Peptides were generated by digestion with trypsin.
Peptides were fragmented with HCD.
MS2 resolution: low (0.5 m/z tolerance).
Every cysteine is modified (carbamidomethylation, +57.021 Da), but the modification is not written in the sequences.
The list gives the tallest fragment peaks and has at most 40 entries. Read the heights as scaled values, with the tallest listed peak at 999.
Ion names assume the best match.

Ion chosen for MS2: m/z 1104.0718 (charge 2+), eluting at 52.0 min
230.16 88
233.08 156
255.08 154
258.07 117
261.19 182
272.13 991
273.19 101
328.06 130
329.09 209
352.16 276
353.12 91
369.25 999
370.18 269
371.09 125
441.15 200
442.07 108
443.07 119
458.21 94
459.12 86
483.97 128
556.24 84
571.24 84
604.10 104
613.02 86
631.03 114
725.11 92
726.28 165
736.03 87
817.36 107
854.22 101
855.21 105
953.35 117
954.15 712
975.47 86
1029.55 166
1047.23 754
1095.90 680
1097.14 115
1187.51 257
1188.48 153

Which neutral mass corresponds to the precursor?
2206.129 Da, found by subtracting 1.00728 from the m/z and multiplying the difference by 2.

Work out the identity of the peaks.
255.08 (y2-NH3+), 272.13 (y2+), 352.16 (y3-NH3+), 353.12 (y3-NH3+ iso1), 369.25 (y3+), 370.18 (y3+ iso1), 441.15 (b4-NH3+), 458.21 (b4+), 556.24 (y9++), 571.24 (b5+), 613.02 (b11++), 725.11 (y12-H2O++ or y6+), 854.22 (y7+ or b8+), 1095.90 (precursor-NH3++)

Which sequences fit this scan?
DADRIIGLLEQEENIEPPR
Reliability: very strong

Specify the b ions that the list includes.
b4, b5 and b11.

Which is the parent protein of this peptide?
Septum site-determining protein MinD (minD, Q01464), residues 152 to 170.

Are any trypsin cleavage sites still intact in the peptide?
missed=1; after R4.